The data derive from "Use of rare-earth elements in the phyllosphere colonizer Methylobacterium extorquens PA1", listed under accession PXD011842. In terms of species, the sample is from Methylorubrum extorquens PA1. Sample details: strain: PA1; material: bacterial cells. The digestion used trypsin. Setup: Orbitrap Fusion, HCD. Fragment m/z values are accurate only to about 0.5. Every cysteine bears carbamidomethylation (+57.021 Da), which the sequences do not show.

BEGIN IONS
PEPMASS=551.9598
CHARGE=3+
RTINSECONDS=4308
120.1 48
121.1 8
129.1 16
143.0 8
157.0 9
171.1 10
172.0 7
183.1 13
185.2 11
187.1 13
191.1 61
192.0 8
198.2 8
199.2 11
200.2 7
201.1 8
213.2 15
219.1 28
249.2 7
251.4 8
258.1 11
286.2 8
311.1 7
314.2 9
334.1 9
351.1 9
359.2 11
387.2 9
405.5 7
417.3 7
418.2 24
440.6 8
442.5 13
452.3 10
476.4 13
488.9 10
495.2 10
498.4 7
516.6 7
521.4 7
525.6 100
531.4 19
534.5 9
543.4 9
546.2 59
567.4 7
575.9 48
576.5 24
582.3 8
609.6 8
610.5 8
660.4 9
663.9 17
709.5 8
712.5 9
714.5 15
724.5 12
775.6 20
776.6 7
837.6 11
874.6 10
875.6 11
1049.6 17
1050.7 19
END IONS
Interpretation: AFEGVTPDLDLHLAR (secure, 99%)
Mods: none | Calculated monoisotopic mass: 1652.8522 Da | Share of listed intensity explained: 45% | Bonds covered: 8 of 14
Peaks accounted for: 120.1 -> F immonium, 191.1 -> a2, 201.1 -> b2-H2O, 219.1 -> b2, 359.2 -> y3, 387.2 -> b4-H2O, 405.5 -> b4, 417.3 -> y11+++, 525.6 -> y9++, 546.2 -> p-H2O+++, 575.9 -> y10++, 609.6 -> y5, 724.5 -> y6, 837.6 -> y7, 1049.6 -> y9